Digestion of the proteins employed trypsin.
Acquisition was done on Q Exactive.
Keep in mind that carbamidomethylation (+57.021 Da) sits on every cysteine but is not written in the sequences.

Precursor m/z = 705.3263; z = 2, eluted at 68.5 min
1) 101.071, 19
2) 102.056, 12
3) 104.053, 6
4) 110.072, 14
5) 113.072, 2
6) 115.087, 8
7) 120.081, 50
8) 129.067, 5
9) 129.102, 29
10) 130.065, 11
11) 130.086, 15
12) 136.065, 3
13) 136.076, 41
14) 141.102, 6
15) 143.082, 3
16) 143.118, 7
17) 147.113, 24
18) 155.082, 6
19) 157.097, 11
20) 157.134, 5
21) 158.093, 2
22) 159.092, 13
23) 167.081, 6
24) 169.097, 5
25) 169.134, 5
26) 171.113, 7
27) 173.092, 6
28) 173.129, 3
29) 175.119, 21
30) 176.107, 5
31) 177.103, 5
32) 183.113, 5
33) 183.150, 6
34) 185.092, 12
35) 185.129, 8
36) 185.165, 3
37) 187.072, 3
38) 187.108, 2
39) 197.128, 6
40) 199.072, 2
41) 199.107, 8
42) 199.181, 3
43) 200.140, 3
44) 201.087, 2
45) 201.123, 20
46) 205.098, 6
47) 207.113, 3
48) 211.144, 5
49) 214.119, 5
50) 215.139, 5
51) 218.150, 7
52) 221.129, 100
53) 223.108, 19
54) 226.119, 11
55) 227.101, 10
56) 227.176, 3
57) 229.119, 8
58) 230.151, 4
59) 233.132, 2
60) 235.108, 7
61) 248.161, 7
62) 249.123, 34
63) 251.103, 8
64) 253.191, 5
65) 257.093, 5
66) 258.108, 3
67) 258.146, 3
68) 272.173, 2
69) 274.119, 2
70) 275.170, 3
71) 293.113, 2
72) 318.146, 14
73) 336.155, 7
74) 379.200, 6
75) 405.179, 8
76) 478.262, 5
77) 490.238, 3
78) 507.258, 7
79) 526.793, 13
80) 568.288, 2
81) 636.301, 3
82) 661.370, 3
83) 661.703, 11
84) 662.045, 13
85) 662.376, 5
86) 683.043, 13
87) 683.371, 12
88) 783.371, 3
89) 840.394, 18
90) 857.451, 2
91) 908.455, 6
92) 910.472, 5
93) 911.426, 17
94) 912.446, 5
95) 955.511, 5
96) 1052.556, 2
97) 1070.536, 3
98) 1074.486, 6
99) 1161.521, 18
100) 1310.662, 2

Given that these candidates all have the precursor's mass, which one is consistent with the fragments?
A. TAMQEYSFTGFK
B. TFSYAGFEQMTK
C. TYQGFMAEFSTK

Result: B, TFSYAGFEQMTK. Series b and y, matched ions: 2 for A, 12 for B and 2 for C.

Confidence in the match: 99%
Assigned peaks:
221.13: a(2)
120.08: Imm-F
136.08: Imm-Y
249.12: b(2)
129.10: y(1)-H2O
147.11: y(1)
101.07: Imm-Q
223.11: internal SY-CO
840.39: y(7)
1161.52: y(10)
911.43: y(8)
130.09: y(1)-NH3
318.15: b(3)-H2O
102.06: Imm-E
405.18: internal FEQ
251.10: internal SY
336.16: b(3)
235.11: internal FS
248.16: y(2)
507.26: y(4)
205.10: internal GF
1074.49: y(9)
379.20: y(3)
104.05: Imm-M
177.10: internal GF-CO
129.07: internal AG
230.15: y(2)-H2O
258.11: internal EQ
636.30: y(5)
207.11: internal FS-CO
490.24: y(4)-NH3
783.37: y(6)